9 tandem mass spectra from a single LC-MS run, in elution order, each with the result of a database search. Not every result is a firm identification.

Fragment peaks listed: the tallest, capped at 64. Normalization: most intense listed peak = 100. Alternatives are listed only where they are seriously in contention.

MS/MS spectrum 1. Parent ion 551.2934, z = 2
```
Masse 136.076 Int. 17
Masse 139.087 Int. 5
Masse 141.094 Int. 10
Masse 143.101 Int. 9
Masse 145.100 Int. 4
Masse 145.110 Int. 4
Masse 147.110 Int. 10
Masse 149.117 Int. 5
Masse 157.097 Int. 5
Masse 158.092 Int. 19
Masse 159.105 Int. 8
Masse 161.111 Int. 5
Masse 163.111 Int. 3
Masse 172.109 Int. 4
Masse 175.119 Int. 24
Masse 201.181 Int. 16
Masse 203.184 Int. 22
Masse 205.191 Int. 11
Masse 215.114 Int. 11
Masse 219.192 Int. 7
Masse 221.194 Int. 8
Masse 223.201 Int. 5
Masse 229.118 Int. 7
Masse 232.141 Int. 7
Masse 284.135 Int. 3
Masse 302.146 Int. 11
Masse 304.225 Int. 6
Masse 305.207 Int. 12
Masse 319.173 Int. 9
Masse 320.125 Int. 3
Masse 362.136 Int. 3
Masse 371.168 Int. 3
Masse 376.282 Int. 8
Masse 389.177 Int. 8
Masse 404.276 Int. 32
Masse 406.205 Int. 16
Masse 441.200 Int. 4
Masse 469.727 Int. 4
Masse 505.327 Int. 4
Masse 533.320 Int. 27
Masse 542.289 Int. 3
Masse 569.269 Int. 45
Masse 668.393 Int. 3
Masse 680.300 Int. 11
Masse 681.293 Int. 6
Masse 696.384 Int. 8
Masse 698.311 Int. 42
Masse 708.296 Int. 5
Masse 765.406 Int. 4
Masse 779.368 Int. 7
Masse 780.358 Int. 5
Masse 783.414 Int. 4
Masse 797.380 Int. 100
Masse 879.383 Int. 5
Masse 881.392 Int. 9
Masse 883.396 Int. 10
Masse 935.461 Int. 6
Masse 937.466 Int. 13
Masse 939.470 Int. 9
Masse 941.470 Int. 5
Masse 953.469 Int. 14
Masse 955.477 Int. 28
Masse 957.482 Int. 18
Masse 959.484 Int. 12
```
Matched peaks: 175.119 -> y1 +R; 232.141 -> y2 +G; 319.173 -> y3 +S; 406.205 -> y4 +S; 569.269 -> y5 +Y; 698.311 -> y6 +E; 533.320 -> b2 +[iTRAQ8plex]-VE; 696.384 -> b3 +Y; 783.414 -> b4 +S; 158.092 -> y1-NH3; 215.114 -> y2-NH3; 302.146 -> y3-NH3; 389.177 -> y4-NH3; 680.300 -> y6-H2O; 765.406 -> b4-H2O; 376.282 -> a1; 505.327 -> a2; 668.393 -> a3; 542.289 -> precursor-H2O^2+; 136.076 -> Y immonium
Interpretation: [iTRAQ8plex]-VEYSSGR
Confidence: 99%
PTMs: an iTRAQ 8-plex tag on the N-terminus | Calculated mass: 1100.5769 Da | Error: -4.2 ppm | Measured neutral mass: 1100.572 Da | Stretches of unproven order: none

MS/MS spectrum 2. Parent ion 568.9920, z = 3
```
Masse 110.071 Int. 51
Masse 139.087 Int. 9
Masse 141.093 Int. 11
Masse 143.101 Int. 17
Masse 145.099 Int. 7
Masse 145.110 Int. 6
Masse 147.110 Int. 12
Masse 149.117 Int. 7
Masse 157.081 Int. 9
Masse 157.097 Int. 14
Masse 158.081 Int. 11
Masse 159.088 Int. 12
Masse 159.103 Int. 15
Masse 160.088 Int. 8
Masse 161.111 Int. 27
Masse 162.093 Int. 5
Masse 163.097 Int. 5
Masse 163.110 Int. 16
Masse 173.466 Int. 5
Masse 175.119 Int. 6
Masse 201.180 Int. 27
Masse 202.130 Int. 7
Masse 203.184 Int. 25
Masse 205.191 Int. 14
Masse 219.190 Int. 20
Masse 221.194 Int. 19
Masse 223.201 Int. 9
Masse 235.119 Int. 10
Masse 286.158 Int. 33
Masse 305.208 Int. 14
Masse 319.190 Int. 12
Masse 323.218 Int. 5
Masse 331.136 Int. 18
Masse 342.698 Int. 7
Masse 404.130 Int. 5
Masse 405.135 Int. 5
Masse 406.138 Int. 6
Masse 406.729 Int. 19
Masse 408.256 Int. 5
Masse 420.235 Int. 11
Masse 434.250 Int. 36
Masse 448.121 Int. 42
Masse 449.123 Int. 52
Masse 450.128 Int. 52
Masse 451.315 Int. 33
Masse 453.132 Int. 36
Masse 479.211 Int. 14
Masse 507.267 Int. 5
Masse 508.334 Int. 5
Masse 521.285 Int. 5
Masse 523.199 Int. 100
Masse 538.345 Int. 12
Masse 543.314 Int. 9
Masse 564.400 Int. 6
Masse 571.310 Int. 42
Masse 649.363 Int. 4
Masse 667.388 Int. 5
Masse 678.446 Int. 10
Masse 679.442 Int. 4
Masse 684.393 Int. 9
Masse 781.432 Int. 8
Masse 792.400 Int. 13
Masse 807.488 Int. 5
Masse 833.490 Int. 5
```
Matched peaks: 451.315 -> y1 +K[iTRAQ8plex]; 564.400 -> y2 +L; 678.446 -> y3 +N; 408.256 -> y4^2+ +H; 420.235 -> b1 +[iTRAQ8plex]-D; 507.267 -> b2 +S; 792.400 -> b5 +VAD; 110.071 -> H immonium
Interpretation: [iTRAQ8plex]-DSVADPHNLK[iTRAQ8plex] with an M+1 precursor
Confidence: 80%
Alternatives: none of these (20%)
Measured neutral mass: 1703.954 Da (M+1 peak)

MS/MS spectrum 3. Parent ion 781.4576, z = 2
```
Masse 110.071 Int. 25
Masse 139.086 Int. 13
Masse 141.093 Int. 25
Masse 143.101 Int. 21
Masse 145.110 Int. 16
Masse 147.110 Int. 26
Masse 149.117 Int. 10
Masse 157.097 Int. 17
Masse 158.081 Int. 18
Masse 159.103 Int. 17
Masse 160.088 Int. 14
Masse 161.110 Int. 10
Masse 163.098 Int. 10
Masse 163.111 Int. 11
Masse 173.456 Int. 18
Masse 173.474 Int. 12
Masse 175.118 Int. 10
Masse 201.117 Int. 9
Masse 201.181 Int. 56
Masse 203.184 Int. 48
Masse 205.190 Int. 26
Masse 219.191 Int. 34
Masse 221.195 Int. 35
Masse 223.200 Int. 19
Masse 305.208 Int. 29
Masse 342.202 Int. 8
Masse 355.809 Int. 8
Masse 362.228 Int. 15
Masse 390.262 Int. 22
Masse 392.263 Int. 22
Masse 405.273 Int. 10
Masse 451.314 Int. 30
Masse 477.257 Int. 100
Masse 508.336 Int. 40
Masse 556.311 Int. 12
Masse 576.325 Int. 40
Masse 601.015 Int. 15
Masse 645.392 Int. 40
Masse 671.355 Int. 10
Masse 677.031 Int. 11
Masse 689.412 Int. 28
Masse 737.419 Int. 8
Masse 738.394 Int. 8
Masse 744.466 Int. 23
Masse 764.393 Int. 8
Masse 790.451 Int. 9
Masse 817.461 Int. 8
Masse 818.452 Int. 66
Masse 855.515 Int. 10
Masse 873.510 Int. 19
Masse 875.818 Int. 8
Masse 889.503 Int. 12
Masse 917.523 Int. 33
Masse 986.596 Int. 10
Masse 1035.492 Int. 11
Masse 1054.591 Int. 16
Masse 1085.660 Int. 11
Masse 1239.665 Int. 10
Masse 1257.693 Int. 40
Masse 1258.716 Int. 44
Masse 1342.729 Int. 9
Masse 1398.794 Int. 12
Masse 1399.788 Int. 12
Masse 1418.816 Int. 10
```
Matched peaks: 451.314 -> y1 +K[iTRAQ8plex]; 508.336 -> y2 +G; 645.392 -> y3 +H; 744.466 -> y4 +V; 873.510 -> y5 +E; 986.596 -> y6 +I; 1085.660 -> y7 +V; 362.228 -> b1 +[iTRAQ8plex]-G; 477.257 -> b2 +D; 576.325 -> b3 +V; 689.412 -> b4 +I; 818.452 -> b5 +E; 917.523 -> b6 +V; 1054.591 -> b7 +H; 556.311 -> b8^2+ +G; 855.515 -> y5-H2O; 342.202 -> int(VIE); 110.071 -> H immonium
Interpretation: [iTRAQ8plex]-GDVIEVHGK[iTRAQ8plex]
Confidence: 99%
PTMs: an iTRAQ 8-plex tag on the N-terminus and an iTRAQ 8-plex tag on K9 | Calculated mass: 1560.9085 Da | Error: -5.0 ppm | Measured neutral mass: 1560.901 Da | Stretches of unproven order: none

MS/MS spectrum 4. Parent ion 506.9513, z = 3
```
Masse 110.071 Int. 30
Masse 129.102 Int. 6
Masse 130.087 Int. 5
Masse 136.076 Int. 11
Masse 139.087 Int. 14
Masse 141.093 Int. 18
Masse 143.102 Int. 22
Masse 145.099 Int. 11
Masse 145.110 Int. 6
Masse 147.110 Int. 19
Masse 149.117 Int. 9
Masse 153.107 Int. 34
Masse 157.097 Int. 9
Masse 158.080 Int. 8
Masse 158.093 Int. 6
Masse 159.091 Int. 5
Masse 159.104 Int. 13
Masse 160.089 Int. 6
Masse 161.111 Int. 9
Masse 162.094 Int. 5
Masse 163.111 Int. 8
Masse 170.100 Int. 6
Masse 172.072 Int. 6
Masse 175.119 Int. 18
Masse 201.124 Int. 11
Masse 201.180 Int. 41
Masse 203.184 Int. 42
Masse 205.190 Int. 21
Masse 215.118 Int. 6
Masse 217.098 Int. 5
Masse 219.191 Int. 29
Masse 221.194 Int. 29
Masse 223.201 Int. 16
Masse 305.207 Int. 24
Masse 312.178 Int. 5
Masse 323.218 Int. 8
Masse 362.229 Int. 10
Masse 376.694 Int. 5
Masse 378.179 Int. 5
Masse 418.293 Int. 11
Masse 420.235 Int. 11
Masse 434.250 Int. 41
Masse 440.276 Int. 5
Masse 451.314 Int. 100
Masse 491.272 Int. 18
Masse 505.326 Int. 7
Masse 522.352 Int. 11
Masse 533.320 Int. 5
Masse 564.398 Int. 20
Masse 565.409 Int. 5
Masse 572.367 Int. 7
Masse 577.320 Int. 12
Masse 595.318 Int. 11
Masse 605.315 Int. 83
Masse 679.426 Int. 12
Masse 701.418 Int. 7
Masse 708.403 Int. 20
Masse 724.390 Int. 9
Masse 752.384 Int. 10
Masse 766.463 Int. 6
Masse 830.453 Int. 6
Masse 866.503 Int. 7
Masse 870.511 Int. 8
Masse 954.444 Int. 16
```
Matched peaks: 451.314 -> y1 +K[iTRAQ8plex]; 564.398 -> y2 +L; 679.426 -> y3 +D; 766.463 -> y4 +S; 434.250 -> b1 +[iTRAQ8plex]-E; 491.272 -> b2 +G; 605.315 -> b3 +N; 752.384 -> b4 +F; 954.444 -> b6 +SD; 577.320 -> a3; 724.390 -> a4
Interpretation: [iTRAQ8plex]-EGNFSDLK[iTRAQ8plex] with an M+1 precursor
Confidence: 99%
PTMs: an iTRAQ 8-plex tag on the N-terminus and an iTRAQ 8-plex tag on K8 | Calculated mass: 1516.8347 Da | Measured neutral mass: 1517.832 Da (M+1 peak) | Stretches of unproven order: none

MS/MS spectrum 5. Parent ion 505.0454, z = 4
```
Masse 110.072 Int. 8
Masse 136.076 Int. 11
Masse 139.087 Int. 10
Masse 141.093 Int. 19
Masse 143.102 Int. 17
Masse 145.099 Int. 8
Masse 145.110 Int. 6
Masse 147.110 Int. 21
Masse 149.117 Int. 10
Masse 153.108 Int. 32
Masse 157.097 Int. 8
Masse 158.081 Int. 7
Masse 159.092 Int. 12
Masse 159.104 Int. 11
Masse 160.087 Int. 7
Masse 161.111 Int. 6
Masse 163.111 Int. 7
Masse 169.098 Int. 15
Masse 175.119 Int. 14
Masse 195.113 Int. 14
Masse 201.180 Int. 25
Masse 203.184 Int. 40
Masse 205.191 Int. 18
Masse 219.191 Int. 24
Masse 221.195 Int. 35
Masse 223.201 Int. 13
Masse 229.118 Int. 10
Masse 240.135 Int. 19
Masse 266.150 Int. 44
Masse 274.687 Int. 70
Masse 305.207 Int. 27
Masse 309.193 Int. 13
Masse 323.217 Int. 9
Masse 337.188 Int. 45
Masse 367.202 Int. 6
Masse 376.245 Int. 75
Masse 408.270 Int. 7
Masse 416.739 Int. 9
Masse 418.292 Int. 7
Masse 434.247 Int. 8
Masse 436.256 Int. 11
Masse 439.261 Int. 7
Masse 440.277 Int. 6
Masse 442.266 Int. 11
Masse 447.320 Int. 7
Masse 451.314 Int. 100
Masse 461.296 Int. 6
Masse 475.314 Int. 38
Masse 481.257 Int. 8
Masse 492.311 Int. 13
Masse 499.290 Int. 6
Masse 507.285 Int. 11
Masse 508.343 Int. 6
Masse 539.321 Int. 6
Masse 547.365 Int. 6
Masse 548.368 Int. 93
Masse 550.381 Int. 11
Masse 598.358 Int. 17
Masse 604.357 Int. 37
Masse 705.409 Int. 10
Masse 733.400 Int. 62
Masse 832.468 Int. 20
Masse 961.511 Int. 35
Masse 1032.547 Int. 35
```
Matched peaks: 451.314 -> y1 +K[iTRAQ8plex]; 548.368 -> y2 +P; 274.687 -> y2^2+; 492.311 -> y7^2+; 376.245 -> b1 +[iTRAQ8plex]-A; 475.314 -> b2 +V; 604.357 -> b3 +E; 733.400 -> b4 +E; 832.468 -> b5 +V; 961.511 -> b6 +E; 1032.547 -> b7 +A; 447.320 -> a2; 705.409 -> a4; 169.098 -> int(AP); 195.113 -> int(PP); 229.118 -> int(VE); 240.135 -> int(PAA); 266.150 -> int(APP); 337.188 -> int(APPA); 436.256 -> int(PPAAV)
Interpretation: [iTRAQ8plex]-AVEEVEAPPAAVPK[iTRAQ8plex] with an M+2 precursor
Confidence: 99%
PTMs: an iTRAQ 8-plex tag on the N-terminus and an iTRAQ 8-plex tag on K14 | Calculated mass: 2014.1560 Da | Measured neutral mass: 2016.152 Da (M+2 peak) | Stretches of unproven order: P8-V12

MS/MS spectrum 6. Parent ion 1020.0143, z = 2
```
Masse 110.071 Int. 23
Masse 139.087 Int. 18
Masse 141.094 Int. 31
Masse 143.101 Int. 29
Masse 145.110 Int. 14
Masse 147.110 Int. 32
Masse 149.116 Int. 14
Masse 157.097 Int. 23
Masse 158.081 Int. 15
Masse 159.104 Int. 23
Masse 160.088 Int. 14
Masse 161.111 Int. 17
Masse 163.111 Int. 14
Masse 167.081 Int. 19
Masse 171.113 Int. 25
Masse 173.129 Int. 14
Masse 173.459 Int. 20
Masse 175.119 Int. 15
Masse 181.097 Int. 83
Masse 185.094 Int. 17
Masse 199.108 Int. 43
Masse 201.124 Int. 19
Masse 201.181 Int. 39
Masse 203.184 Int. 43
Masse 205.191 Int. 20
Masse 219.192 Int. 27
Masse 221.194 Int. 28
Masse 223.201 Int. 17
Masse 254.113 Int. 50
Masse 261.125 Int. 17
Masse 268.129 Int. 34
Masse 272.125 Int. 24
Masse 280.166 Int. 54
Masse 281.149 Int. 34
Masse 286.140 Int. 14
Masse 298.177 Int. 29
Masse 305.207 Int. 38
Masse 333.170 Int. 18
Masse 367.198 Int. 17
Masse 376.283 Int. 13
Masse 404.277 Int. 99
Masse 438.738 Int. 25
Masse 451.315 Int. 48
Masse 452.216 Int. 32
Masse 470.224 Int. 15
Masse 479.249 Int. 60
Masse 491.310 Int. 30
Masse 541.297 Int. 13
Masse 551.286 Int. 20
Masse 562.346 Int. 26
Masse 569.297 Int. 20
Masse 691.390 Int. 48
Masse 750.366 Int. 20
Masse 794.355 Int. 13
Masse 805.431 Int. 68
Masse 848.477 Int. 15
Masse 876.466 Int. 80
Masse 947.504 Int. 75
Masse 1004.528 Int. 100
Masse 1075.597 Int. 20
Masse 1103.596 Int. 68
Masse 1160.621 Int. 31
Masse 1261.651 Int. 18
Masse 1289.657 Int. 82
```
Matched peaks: 281.149 -> y2 +VY; 479.249 -> y4 +PT; 750.366 -> y7 +PSS; 404.277 -> b1 +[iTRAQ8plex]-V; 491.310 -> b2 +S; 562.346 -> b3 +A; 691.390 -> b4 +E; 805.431 -> b5 +N; 876.466 -> b6 +A; 947.504 -> b7 +A; 1004.528 -> b8 +G; 1103.596 -> b9 +V; 1160.621 -> b10 +G; 1289.657 -> b11 +E; 376.283 -> a1; 848.477 -> a6; 1075.597 -> a9; 157.097 -> int(GV); 171.113 -> int(PT-CO); 173.129 -> int(TV-CO); 181.097 -> int(PT-H2O); 199.108 -> int(PT); 201.124 -> int(TV); 254.113 -> int(PSS-H2O); 268.129 -> int(VGE-H2O); 272.125 -> int(PSS); 280.166 -> int(PTV-H2O); 286.140 -> int(VGE); 298.177 -> int(PTV); 470.224 -> int(PSSPT)
Interpretation: [iTRAQ8plex]-VSAENAAGVGEPSSPTVY
Confidence: 99%
PTMs: an iTRAQ 8-plex tag on the N-terminus | Calculated mass: 2038.0162 Da | Error: -1.0 ppm | Measured neutral mass: 2038.014 Da | Stretches of unproven order: P12-S14, P15-T16, V17-Y18

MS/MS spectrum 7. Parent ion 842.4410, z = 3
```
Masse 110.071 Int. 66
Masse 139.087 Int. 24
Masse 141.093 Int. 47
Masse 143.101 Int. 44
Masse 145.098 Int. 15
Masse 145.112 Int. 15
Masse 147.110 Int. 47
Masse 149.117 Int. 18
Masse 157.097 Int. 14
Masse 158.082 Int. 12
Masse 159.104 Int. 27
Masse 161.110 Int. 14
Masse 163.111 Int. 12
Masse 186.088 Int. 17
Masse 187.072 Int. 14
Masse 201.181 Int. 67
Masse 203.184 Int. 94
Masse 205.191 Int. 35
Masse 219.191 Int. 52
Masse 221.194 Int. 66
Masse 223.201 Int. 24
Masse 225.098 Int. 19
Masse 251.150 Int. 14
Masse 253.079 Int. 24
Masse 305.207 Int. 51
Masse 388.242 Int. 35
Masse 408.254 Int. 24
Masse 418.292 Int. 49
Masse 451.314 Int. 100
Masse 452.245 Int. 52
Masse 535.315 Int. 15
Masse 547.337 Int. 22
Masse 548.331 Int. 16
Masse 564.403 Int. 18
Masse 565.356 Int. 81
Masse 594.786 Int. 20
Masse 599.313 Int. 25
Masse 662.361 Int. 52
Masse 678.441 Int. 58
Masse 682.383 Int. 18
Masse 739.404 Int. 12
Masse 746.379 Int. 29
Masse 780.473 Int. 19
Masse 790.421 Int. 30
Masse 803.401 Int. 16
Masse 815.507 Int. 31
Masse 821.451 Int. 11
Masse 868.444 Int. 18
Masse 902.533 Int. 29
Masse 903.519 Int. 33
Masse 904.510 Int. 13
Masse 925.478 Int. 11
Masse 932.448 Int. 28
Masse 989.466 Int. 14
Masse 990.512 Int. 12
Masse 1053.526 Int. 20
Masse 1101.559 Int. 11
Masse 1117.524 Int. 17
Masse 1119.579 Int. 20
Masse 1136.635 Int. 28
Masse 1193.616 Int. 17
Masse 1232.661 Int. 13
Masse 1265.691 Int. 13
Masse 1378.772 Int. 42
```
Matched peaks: 451.314 -> y1 +K[iTRAQ8plex]; 565.356 -> y2 +N; 678.441 -> y3 +L; 815.507 -> y4 +H; 408.254 -> y4^2+; 902.533 -> y5 +S; 1136.635 -> y7 +SF; 452.245 -> b1 +[iTRAQ8plex]-M[Oxidation]; 599.313 -> b2 +F; 746.379 -> b3 +F; 803.401 -> b4 +G; 932.448 -> b5 +E; 989.466 -> b6 +G; 1117.524 -> b7 +Q; 548.331 -> y2-NH3; 535.315 -> b2-CH4SO; 682.383 -> b3-CH4SO; 739.404 -> b4-CH4SO; 868.444 -> b5-CH4SO; 1053.526 -> b7-CH4SO; 110.071 -> H immonium
Interpretation: [iTRAQ8plex]-M[Oxidation]FFGEGQASLSFSHLNK[iTRAQ8plex] with an M+1 precursor
Confidence: 99%
PTMs: an iTRAQ 8-plex tag on the N-terminus, oxidation on M1 and an iTRAQ 8-plex tag on K17 | Calculated mass: 2523.3042 Da | Measured neutral mass: 2524.301 Da (M+1 peak) | Stretches of unproven order: A8-L10, S11-F12

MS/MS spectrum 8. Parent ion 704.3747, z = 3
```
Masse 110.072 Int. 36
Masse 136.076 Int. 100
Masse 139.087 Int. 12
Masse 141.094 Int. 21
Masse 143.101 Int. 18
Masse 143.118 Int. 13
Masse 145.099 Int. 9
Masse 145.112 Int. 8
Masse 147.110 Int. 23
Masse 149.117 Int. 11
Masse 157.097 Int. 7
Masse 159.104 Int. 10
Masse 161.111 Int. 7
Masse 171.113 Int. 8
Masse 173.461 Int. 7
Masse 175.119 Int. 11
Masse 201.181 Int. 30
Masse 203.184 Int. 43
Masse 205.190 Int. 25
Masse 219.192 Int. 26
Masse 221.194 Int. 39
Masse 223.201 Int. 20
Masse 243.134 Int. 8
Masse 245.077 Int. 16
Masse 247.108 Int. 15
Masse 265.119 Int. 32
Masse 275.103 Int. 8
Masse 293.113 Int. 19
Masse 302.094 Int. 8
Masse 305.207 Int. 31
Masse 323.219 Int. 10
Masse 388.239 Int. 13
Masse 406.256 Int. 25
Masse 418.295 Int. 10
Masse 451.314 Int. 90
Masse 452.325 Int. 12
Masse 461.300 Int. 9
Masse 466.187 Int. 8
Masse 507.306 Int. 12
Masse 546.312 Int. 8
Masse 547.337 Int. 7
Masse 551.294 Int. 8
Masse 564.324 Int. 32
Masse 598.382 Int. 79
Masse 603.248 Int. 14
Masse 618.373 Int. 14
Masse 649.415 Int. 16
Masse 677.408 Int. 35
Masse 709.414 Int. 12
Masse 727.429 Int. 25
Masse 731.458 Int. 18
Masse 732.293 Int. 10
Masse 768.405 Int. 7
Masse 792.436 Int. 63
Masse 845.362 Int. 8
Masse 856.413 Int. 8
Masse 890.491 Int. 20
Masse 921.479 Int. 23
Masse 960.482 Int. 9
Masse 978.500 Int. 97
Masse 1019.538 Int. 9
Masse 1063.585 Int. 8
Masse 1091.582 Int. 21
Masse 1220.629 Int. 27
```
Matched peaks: 451.314 -> y1 +K[iTRAQ8plex]; 598.382 -> y2 +F; 727.429 -> y3 +E; 890.491 -> y4 +Y; 1019.538 -> y5 +E; 406.256 -> b1 +[iTRAQ8plex]-T; 507.306 -> b2 +T; 564.324 -> b3 +G; 677.408 -> b4 +L; 792.436 -> b5 +D; 921.479 -> b6 +E; 978.500 -> b7 +G; 1091.582 -> b8 +L; 1220.629 -> b9 +E; 709.414 -> y3-H2O; 546.312 -> b3-H2O; 960.482 -> b7-H2O; 649.415 -> a4; 1063.585 -> a8; 143.118 -> int(GL-CO); 171.113 -> int(GL); 243.134 -> int(LE); 245.077 -> int(DE); 265.119 -> int(EY-CO); 275.103 -> int(EY-H2O); 293.113 -> int(EY); 302.094 -> int(DEG); 136.076 -> Y immonium
Interpretation: [iTRAQ8plex]-TTGLDEGLEYEFK[iTRAQ8plex] with an M+1 precursor
Confidence: 99%
PTMs: an iTRAQ 8-plex tag on the N-terminus and an iTRAQ 8-plex tag on K13 | Calculated mass: 2109.1091 Da | Measured neutral mass: 2110.102 Da (M+1 peak) | Stretches of unproven order: none

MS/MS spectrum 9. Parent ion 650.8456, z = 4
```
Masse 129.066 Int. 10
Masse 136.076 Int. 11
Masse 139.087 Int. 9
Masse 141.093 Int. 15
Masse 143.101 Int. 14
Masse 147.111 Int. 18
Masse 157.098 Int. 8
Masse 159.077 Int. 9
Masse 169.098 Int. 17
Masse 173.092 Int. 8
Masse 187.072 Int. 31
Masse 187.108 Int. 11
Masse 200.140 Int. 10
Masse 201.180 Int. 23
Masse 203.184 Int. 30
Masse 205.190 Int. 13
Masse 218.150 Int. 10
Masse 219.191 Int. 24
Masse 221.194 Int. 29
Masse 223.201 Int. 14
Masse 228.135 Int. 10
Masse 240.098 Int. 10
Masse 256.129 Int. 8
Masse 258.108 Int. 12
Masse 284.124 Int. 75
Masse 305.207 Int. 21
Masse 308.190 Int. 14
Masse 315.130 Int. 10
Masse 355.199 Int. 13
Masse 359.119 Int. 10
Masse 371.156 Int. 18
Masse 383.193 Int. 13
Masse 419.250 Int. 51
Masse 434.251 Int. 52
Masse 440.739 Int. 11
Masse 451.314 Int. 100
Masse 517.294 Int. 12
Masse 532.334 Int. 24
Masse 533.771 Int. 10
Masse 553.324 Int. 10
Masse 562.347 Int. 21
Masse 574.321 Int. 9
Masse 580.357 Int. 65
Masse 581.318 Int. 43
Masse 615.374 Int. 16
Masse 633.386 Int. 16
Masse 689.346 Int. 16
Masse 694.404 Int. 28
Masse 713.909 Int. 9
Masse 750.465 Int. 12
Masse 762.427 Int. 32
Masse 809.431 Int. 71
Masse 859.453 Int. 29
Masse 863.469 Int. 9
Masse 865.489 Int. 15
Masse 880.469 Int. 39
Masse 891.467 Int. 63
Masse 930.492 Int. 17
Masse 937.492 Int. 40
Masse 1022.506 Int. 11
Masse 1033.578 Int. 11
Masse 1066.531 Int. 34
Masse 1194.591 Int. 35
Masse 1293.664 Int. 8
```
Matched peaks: 451.314 -> y1 +K[iTRAQ8plex]; 580.357 -> y2 +E; 750.465 -> y4 +VA; 865.489 -> y5 +D; 1033.578 -> y7 +PA; 517.294 -> y7^2+; 434.251 -> b1 +[iTRAQ8plex]-E; 581.318 -> b2 +F; 694.404 -> b3 +L; 809.431 -> b4 +D; 880.469 -> b5 +A; 937.492 -> b6 +G; 1066.531 -> b7 +E; 1194.591 -> b8 +Q; 1293.664 -> b9 +V; 562.347 -> y2-H2O; 633.386 -> y3-H2O; 553.324 -> a2; 129.066 -> int(AG); 159.077 -> int(DA-CO); 169.098 -> int(PA); 187.072 -> int(DA); 187.108 -> int(VS); 200.140 -> int(QV-CO); 228.135 -> int(QV); 240.098 -> int(EQ-H2O); 256.129 -> int(SPA); 258.108 -> int(EQ); 284.124 -> int(PAD); 315.130 -> int(GEQ); 371.156 -> int(SPAD); 383.193 -> int(PADV)
Interpretation: [iTRAQ8plex]-EFLDAGEQVVSSPADVAEK[iTRAQ8plex] with an M+1 precursor
Confidence: 99%
PTMs: an iTRAQ 8-plex tag on the N-terminus and an iTRAQ 8-plex tag on K19 | Calculated mass: 2598.3638 Da | Protein's organism: Sus scrofa | Measured neutral mass: 2599.353 Da (M+1 peak) | Stretches of unproven order: V10-S12, P13-A14, V16-A17

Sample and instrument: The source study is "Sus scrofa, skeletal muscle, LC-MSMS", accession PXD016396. The sample was prepared from Sus scrofa domesticus. Experimental condition: run type: fraction series; strain: Duroc x Landrace x Large White crossbred; material: longissimus dorsi skeletal muscle; multiplexed diets: control (1.31% lysine), lysine deficiency (0.83% lysine), lysine rescue, pooled reference; fraction: 8. Digested with trypsin. Instrument: Orbitrap Fusion (fragmentation by HCD).